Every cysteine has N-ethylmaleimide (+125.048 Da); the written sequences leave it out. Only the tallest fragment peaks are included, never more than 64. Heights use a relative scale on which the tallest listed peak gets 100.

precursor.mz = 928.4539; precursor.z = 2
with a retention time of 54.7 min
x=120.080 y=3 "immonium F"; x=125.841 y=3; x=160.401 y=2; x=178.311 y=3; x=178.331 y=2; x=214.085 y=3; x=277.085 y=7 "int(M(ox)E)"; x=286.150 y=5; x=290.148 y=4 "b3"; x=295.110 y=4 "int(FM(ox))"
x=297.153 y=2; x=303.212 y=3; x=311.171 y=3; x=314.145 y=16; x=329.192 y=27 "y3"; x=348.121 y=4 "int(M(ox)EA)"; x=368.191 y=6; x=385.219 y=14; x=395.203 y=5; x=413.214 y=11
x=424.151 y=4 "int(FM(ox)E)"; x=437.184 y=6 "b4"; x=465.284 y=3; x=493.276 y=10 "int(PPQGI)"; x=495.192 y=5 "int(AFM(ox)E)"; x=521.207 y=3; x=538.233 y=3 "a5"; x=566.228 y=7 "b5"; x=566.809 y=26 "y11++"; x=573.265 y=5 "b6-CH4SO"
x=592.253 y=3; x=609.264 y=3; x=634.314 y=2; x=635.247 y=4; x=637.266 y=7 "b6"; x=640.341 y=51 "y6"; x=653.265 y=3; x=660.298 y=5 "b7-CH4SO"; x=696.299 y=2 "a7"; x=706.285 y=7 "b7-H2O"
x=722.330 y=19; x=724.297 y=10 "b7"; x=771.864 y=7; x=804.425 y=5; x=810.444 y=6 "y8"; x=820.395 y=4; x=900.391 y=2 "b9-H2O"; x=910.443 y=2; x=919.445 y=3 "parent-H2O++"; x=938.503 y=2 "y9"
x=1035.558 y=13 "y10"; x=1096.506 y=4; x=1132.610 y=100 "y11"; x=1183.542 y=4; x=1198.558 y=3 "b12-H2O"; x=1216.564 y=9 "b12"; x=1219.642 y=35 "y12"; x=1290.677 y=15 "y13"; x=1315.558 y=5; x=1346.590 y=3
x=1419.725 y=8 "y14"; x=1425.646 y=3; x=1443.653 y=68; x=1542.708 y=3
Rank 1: AAFM(ox)EASPPQGIPVDGPR
Probability correct: 99%
Monoisotopic mass: 1854.8934 Da
Bonds covered: 10 of 17
Protein: BY PROTMAP: gi|647396625|emb|CDR39064.1| RHTO0S04e00474g1_1 [Rhodosporidium toruloides] (FGENESH: predicted gene_9.336, A0A0K3CHD3)
Location: 329-346
Observed mass: 1854.893 Da
Order taken from the database: A1-F3, G11-I12, P13-D15, G16-R18

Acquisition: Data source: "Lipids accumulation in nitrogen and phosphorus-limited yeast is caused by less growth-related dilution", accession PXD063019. The study's record names Yarrowia lipolytica and Rhodotorula toruloides. Experimental condition: strain: IFO0880; material: cells; method: label-free data-dependent acquisition, Orbitrap Fusion Lumos. Proteins were subjected to digestion with trypsin. These are HCD spectra.